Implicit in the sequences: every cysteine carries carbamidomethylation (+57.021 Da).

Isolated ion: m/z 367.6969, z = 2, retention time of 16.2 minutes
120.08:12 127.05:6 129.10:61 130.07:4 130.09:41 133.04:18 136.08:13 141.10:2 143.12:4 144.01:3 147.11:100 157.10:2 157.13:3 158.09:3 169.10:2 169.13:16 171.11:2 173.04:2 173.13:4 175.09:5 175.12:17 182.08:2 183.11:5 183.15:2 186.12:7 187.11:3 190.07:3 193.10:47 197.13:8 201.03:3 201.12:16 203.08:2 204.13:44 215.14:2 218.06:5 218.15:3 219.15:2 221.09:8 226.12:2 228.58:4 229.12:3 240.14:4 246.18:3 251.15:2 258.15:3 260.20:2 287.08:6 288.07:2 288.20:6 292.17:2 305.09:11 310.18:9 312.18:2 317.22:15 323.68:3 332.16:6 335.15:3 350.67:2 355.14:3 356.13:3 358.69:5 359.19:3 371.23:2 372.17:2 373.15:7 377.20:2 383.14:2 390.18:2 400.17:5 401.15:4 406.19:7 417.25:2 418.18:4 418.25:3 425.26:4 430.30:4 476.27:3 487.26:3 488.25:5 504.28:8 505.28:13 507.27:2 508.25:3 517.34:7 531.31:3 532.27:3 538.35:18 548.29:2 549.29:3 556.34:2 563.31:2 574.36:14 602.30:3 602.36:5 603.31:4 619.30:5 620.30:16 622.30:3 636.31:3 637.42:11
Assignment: CGSLIGK
Probability: 0.99
Modifications: only the fixed ones | Precursor mass error: -0.0 ppm | Bond coverage: 6 of 6 | Observed mass: 733.379 Da | Specificity: one end was not made by the enzyme | Order not shown by the fragments: none
Assigned peaks: 147.11 y1, 204.13 y2, 317.22 y3, 430.30 y4, 517.34 y5, 574.36 y6, 218.06 b2, 305.09 b3, 418.18 b4, 129.10 y1-H2O, 130.09 y1-NH3, 186.12 y2-H2O, 187.11 y2-NH3, 556.34 y6-H2O, 287.08 b3-H2O, 400.17 b4-H2O, 133.04 a1, 190.07 a2, 390.18 a4, 358.69 prec-H2O²⁺, 240.14 GSL-H2O internal, 258.15 GSL internal, 371.23 GSLI internal

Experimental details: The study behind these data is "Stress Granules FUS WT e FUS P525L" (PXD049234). organism=Homo sapiens. The sample: material: stress granule immunoprecipitate; genotype: FUS wild type; treatment: anti-GFP pull-down (GFP-G3BP1); stress: sodium arsenite 0.5 mM. Enzyme used for proteolysis: trypsin. Acquisition details: instrument Orbitrap Exploris 480, fragmentation HCD.